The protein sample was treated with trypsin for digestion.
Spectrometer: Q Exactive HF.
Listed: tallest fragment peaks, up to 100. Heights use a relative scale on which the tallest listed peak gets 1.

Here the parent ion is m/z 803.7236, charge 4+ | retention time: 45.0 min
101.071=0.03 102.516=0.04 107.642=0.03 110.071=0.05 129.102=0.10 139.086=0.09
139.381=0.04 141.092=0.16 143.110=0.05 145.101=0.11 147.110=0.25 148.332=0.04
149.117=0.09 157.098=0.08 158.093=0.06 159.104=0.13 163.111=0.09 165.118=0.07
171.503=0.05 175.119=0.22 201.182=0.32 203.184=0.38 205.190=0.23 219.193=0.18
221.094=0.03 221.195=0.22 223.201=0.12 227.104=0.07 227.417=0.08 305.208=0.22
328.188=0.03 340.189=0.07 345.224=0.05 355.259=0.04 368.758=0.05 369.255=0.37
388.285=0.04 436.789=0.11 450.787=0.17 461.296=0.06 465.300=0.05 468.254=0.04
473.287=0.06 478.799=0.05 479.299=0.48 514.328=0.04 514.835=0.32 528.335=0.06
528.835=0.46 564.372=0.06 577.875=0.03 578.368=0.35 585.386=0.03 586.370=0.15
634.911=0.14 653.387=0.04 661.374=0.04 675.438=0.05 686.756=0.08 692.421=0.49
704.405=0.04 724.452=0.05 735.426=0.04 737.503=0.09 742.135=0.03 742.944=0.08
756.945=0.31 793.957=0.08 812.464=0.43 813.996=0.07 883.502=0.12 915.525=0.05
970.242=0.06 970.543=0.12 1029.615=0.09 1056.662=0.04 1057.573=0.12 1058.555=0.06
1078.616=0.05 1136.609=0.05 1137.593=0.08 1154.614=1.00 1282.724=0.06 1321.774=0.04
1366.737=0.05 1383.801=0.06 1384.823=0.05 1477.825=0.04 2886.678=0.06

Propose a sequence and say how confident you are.
[+304.2054]-K[+304.2054]YGVVLDEIK[+304.2054]PSSAPELQAVR
P(correct): 99%

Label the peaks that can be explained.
{"immonium Q": 101.07, "internal GV-CO": 129.10, "internal GV": 157.10, "y1-NH3": 158.09, "y1": 175.12, "internal PE": 227.10, "internal VLD": 328.19, "y3": 345.22, "b1^2": 369.26, "b2^2": 450.79, "y4": 473.29, "b3^2": 479.30, "b4^2": 528.84, "b5^2": 578.37, "y5": 586.37, "b6^2": 634.91, "b10^3": 686.76, "b7^2": 692.42, "b1": 737.50, "b8^2": 756.95, "y12^2": 793.96, "y7": 812.46, "y8": 883.50, "y9": 970.54, "b4": 1056.66, "y10": 1057.57, "y17^2": 1078.62, "y11-H2O": 1136.61, "y11-NH3": 1137.59, "y11": 1154.61}

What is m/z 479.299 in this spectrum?
mz=479.299; ion=b3^2; description=the first 3 residues (KYG), charge 2+